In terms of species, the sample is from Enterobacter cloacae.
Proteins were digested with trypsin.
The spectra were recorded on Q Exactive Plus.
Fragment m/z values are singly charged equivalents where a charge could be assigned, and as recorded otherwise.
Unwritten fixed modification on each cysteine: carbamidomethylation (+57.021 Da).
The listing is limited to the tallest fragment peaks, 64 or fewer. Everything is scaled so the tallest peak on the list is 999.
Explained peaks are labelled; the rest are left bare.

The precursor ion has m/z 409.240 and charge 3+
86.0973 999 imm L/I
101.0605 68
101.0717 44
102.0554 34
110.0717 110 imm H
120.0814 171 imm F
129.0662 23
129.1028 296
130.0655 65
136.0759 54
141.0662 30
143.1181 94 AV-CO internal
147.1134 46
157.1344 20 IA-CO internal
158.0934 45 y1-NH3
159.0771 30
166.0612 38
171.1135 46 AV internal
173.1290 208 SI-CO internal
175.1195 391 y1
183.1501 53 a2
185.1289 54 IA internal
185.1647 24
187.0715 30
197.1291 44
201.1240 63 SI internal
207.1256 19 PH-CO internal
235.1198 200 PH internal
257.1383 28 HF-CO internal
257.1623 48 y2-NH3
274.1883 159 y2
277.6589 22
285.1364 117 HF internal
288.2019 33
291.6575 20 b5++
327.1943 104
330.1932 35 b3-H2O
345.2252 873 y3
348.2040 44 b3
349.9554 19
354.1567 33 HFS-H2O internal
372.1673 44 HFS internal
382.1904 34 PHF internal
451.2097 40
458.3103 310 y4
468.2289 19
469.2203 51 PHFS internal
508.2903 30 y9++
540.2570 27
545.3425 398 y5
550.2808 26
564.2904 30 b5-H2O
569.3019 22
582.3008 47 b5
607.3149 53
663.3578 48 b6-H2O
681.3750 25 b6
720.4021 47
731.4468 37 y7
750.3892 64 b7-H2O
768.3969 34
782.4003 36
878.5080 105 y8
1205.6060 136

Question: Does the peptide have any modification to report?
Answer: Nope.

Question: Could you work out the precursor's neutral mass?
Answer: 1224.698 Da, from (m/z − 1.00728) × 3.

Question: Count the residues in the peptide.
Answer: A total of 11 residues.

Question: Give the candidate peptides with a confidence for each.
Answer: LPHFSVSIAVR (near certain)

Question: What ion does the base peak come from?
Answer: m/z 86.0973 is due to imm L/I, that is, the immonium ion of leucine or isoleucine.

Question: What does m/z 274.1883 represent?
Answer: Identity of m/z 274.1883: y2 - the last 2 residues (VR), charge 1+.

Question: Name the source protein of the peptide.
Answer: Inositol-1-monophosphatase (suhB, A0A377LXC0), residues 100 to 110 (shared; other genes: 3).

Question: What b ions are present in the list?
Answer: b3, b5 and b6.